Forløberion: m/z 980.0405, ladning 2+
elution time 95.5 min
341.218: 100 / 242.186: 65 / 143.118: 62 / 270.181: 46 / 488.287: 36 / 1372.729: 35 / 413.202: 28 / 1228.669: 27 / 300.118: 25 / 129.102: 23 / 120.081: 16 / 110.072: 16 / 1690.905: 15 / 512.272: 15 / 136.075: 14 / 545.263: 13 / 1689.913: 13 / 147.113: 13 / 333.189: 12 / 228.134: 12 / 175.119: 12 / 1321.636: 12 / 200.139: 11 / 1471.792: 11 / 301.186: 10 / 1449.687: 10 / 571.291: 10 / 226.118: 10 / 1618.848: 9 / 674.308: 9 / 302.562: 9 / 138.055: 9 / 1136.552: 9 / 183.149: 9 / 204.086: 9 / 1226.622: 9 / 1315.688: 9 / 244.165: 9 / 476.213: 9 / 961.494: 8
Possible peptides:
1. [Carbamidomethyl]-IVAFVGSPVASEEKELVK (long shot, 35%)
2. anything else (likely, 65%)
Fragment matches:
120.081: imm. F
129.102: y1-18
143.118: a1
147.113: y1
242.186: a2
270.181: b2
341.218: b3
488.287: b4
1228.669: y11
1315.688: y12
1372.729: y13
1471.792: b14
1618.848: y15
1689.913: y16
1690.905: y16 13C

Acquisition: Sample from Tenebrio molitor. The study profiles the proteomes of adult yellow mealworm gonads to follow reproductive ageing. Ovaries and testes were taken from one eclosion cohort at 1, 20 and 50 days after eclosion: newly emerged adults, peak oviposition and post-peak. Sample conditions: material: ovary; time: 1 days post-eclosion. Proteins were subjected to digestion with trypsin. Tandem mass spectra were obtained on Q Exactive HF by means of HCD fragmentation.